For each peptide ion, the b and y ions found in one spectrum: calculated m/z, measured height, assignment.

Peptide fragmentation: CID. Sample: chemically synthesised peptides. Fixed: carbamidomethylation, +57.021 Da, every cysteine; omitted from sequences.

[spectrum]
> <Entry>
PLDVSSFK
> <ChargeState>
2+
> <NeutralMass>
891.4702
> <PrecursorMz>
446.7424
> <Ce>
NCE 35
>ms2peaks
[147.113:48] [y_1+] [211.144:177] [b_2+]
[284.160:2] [y_5++] [294.181:19] [y_2+]
[326.171:114] [b_3+] [341.674:5] [y_6++]
[381.213:24] [y_3+] [425.239:44] [b_4+]
[468.245:78] [y_4+] [512.271:15] [b_5+]
[567.314:118] [y_5+] [599.304:10] [b_6+]
[682.341:1000] [y_6+] [746.372:60] [b_7+]
[795.425:298] [y_7+]

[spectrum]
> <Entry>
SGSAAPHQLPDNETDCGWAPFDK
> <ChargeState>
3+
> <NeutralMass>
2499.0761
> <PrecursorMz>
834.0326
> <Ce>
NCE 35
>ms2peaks
[262.140:30] [y_2+] [289.153:1] [y_5++]
[303.130:9] [b_4+] [304.643:2] [b_7++]
[374.167:51] [b_5+] [382.192:2] [y_6++]
[409.208:30] [y_3+] [425.214:7] [b_9++]
[471.220:3] [b_6+] [506.261:1000] [y_4+]
[531.254:5] [b_11++] [548.232:18] [y_9++]
[577.298:552] [y_5+] [588.276:27] [b_12++]
[598.756:48] [y_10++] [608.279:48] [b_7+]
[652.797:199] [b_13++] [663.277:41] [y_11++]
[703.321:145] [b_14++] [720.298:63] [y_12++]
[736.337:48] [b_8+] [760.834:190] [b_15++]
[763.377:107] [y_6+] [777.812:14] [y_13++]
[820.399:222] [y_7+] [826.338:209] [y_14++]
[849.421:318] [b_9+] [869.360:103] [b_17++]
[882.880:109] [y_15++] [946.910:21] [y_16++]
[980.429:362] [y_8+] [1015.439:40] [y_17++]
[1046.445:41] [b_20++] [1061.501:68] [b_11+]
[1063.965:511] [y_18++] [1095.456:204] [y_9+]
[1175.544:20] [b_12+] [1178.519:49] [y_21++]
[1196.504:166] [y_10+] [1207.029:3] [y_22++]
[1304.587:34] [b_13+] [1325.547:28] [y_11+]
[1405.634:16] [b_14+] [1439.590:7] [y_12+]
[1520.661:23] [b_15+] [1651.669:9] [y_14+]
[1923.793:4] [b_18+] [1994.830:1] [b_19+]

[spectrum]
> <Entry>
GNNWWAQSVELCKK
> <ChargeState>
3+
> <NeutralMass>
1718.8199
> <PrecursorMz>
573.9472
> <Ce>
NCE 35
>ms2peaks
[172.072:43] [b_2+] [218.123:2] [y_3++]
[275.208:6] [y_2+] [286.115:31] [b_3+]
[339.186:19] [y_5++] [388.720:9] [y_6++]
[432.236:28] [y_7++] [435.238:5] [y_3+]
[472.194:129] [b_4+] [496.266:86] [y_8++]
[531.784:175] [y_9++] [624.824:1000] [y_10++]
[658.273:17] [b_5+] [677.365:15] [y_5+]
[717.864:642] [y_11++] [729.310:10] [b_6+]
[774.885:881] [y_12++] [787.364:12] [b_13++]
[857.369:6] [b_7+] [863.466:4] [y_7+]
[944.401:17] [b_8+] [991.524:8] [y_8+]
[1043.469:1] [b_9+] [1062.561:2] [y_9+]
[1172.512:1] [b_10+] [1248.641:1] [y_10+]

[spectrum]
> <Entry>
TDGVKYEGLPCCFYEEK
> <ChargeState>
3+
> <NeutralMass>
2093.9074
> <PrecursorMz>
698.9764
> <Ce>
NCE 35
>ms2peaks
[203.103:4] [y_3++] [217.082:6] [b_2+]
[251.137:3] [b_5++] [274.103:9] [b_3+]
[276.155:16] [y_2+] [358.169:20] [y_5++]
[373.172:18] [b_4+] [397.190:8] [b_7++]
[405.198:18] [y_3+] [438.184:24] [y_6++]
[482.243:65] [b_9++] [501.267:7] [b_5+]
[518.199:35] [y_7++] [566.726:1000] [y_8++]
[568.261:110] [y_4+] [610.784:23] [b_11++]
[623.268:26] [y_9++] [651.778:27] [y_10++]
[664.330:46] [b_6+] [690.800:117] [b_12++]
[715.330:19] [y_5+] [716.300:12] [y_11++]
[764.334:21] [b_13++] [793.373:14] [b_7+]
[845.866:11] [b_14++] [850.394:58] [b_8+]
[861.879:19] [y_13++] [875.360:34] [y_6+]
[910.387:38] [b_15++] [911.413:24] [y_14++]
[939.924:42] [y_15++] [963.478:363] [b_9+]
[974.908:16] [b_16++] [997.437:14] [y_16++]
[1035.391:17] [y_7+] [1060.531:8] [b_10+]
[1132.444:129] [y_8+] [1220.562:9] [b_11+]
[1302.549:2] [y_10+] [1431.592:1] [y_11+]

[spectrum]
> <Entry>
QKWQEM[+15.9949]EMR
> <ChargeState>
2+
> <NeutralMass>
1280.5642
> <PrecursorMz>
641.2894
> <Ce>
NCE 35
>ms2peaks
[257.161:78] [b_2+] [286.153:50] [b_4++]
[291.622:20] [y_4++] [306.159:415] [y_2+]
[356.144:40] [y_5++] [420.173:27] [y_6++]
[424.192:29] [b_6++] [435.202:96] [y_3+]
[443.240:121] [b_3+] [513.213:537] [y_7++]
[554.234:342] [b_8++] [571.299:56] [b_4+]
[577.260:730] [y_8++] [582.237:426] [y_4+]
[700.341:154] [b_5+] [711.280:287] [y_5+]
[839.339:441] [y_6+] [847.377:57] [b_6+]
[976.419:198] [b_7+] [1025.418:1000] [y_7+]
[1107.460:98] [b_8+] [1153.513:32] [y_8+]

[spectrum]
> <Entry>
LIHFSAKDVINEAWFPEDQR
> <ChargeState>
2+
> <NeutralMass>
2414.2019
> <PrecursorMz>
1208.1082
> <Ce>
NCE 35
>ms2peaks
[364.234:92] [b_3+] [418.204:100] [y_3+]
[511.303:66] [b_4+] [547.247:36] [y_4+]
[562.827:5] [b_10++] [598.335:91] [b_5+]
[644.300:1000] [y_5+] [646.289:94] [y_10++]
[669.372:246] [b_6+] [684.370:7] [b_12++]
[752.365:6] [y_12++] [791.368:757] [y_6+]
[797.467:141] [b_7+] [809.878:15] [y_13++]
[873.926:5] [y_14++] [886.462:39] [b_15++]
[909.444:16] [y_15++] [912.494:192] [b_8+]
[977.448:614] [y_7+] [999.510:17] [b_17++]
[1011.562:375] [b_9+] [1026.495:106] [y_17++]
[1048.485:573] [y_8+] [1095.024:160] [y_18++]
[1124.646:478] [b_10+] [1151.566:88] [y_19++]
[1177.527:519] [y_9+] [1238.689:144] [b_11+]
[1291.570:550] [y_10+] [1367.732:318] [b_12+]
[1404.654:448] [y_11+] [1438.769:332] [b_13+]
[1503.723:384] [y_12+] [1618.750:469] [y_13+]
[1624.848:555] [b_14+] [1746.845:199] [y_14+]
[1771.917:678] [b_15+] [1817.882:127] [y_15+]
[1868.969:22] [b_16+] [1904.914:167] [y_16+]
[1998.012:50] [b_17+]

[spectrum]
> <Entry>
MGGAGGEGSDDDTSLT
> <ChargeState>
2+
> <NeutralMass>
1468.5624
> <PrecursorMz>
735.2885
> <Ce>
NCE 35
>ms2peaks
[233.150:66] [y_2+] [246.091:146] [b_3+]
[317.128:255] [b_4+] [320.182:110] [y_3+]
[374.149:272] [b_5+] [421.229:133] [y_4+]
[431.171:160] [b_6+] [536.256:117] [y_5+]
[560.213:686] [b_7+] [617.235:341] [b_8+]
[651.283:222] [y_6+] [704.267:998] [b_9+]
[819.294:434] [b_10+] [853.342:53] [y_8+]
[910.364:425] [y_9+] [934.321:336] [b_11+]
[1049.348:522] [b_12+] [1096.428:142] [y_11+]
[1150.395:650] [b_13+] [1153.449:194] [y_12+]
[1224.486:104] [y_13+] [1237.427:1000] [b_14+]

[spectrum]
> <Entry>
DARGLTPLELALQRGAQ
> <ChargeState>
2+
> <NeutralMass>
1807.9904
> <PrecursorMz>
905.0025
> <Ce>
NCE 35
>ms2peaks
[275.135:1] [y_3+] [343.172:10] [b_3+]
[400.194:3] [b_4+] [431.236:6] [y_4+]
[477.256:2] [b_9++] [493.275:1] [y_9++]
[513.278:7] [b_5+] [533.798:3] [b_10++]
[559.295:7] [y_5+] [569.317:5] [b_11++]
[598.343:3] [y_11++] [614.326:17] [b_6+]
[625.859:1] [b_12++] [648.867:2] [y_12++]
[672.379:11] [y_6+] [689.888:1] [b_13++]
[705.409:1] [y_13++] [711.378:4] [b_7+]
[733.920:2] [y_14++] [743.416:18] [y_7+]
[767.939:38] [b_14++] [796.449:18] [b_15++]
[811.970:29] [y_15++] [824.462:25] [b_8+]
[831.968:66] [b_16++] [847.489:1000] [y_16++]
[856.500:76] [y_8+] [953.505:56] [b_9+]
[985.543:11] [y_9+] [1066.589:14] [b_10+]
[1098.627:4] [y_10+] [1137.626:22] [b_11+]
[1195.679:95] [y_11+] [1250.710:17] [b_12+]
[1296.727:20] [y_12+] [1378.769:11] [b_13+]
[1409.811:8] [y_13+] [1466.833:42] [y_14+]
[1534.870:1] [b_14+] [1662.929:1] [b_16+]

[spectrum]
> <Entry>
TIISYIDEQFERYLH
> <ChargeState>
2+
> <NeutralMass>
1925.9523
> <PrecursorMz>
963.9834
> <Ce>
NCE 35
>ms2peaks
[269.161:7] [y_2+] [328.223:30] [b_3+]
[415.255:33] [b_4+] [432.224:82] [y_3+]
[561.272:79] [y_8++] [578.318:60] [b_5+]
[588.325:251] [y_4+] [618.786:16] [y_9++]
[675.328:55] [y_10++] [691.403:90] [b_6+]
[717.368:186] [y_5+] [748.375:178] [b_12++]
[756.859:160] [y_11++] [800.376:352] [y_12++]
[806.429:123] [b_7+] [829.907:46] [b_13++]
[856.918:542] [y_13++] [864.436:329] [y_6+]
[886.449:33] [b_14++] [913.460:31] [y_14++]
[935.472:66] [b_8+] [992.495:230] [y_7+]
[1063.531:49] [b_9+] [1121.537:578] [y_8+]
[1210.599:53] [b_10+] [1236.564:585] [y_9+]
[1339.642:44] [b_11+] [1349.648:339] [y_10+]
[1495.743:209] [b_12+] [1512.712:116] [y_11+]
[1599.744:182] [y_12+] [1658.806:188] [b_13+]
[1712.828:55] [y_13+] [1771.890:1000] [b_14+]
[1825.912:1] [y_14+]

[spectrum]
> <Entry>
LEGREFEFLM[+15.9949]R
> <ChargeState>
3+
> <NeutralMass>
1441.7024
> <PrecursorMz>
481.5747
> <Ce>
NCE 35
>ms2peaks
[175.119:7] [y_1+] [218.123:10] [y_3++]
[243.134:110] [b_2+] [291.657:42] [y_4++]
[293.153:4] [b_5++] [300.155:2] [b_3+]
[322.154:45] [y_2+] [356.178:3] [y_5++]
[366.687:18] [b_6++] [429.713:8] [y_6++]
[431.209:111] [b_7++] [435.238:101] [y_3+]
[456.257:7] [b_4+] [504.743:44] [b_8++]
[561.285:27] [b_9++] [572.284:8] [y_8++]
[582.307:168] [y_4+] [585.299:13] [b_5+]
[600.795:1000] [y_9++] [634.803:9] [b_10++]
[665.316:370] [y_10++] [711.349:26] [y_5+]
[732.367:22] [b_6+] [858.418:3] [y_6+]
[861.410:37] [b_7+] [987.460:1] [y_7+]
[1008.479:8] [b_8+] [1121.563:1] [b_9+]

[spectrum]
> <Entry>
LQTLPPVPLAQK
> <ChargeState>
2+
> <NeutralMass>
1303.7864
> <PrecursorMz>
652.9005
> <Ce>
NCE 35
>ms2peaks
[242.150:75] [b_2+] [275.171:3] [y_2+]
[328.211:8] [y_6++] [343.198:83] [b_3+]
[346.208:3] [y_3+] [425.263:29] [y_8++]
[456.282:172] [b_4+] [459.293:3] [y_4+]
[532.329:8] [y_10++] [553.334:14] [b_5+]
[556.345:63] [y_5+] [596.358:20] [y_11++]
[749.456:53] [b_7+] [752.466:23] [y_7+]
[846.508:3] [b_8+] [849.519:1000] [y_8+]
[959.592:4] [b_9+] [962.603:46] [y_9+]
[1030.630:6] [b_10+] [1063.651:132] [y_10+]
[1158.688:11] [b_11+] [1191.710:1] [y_11+]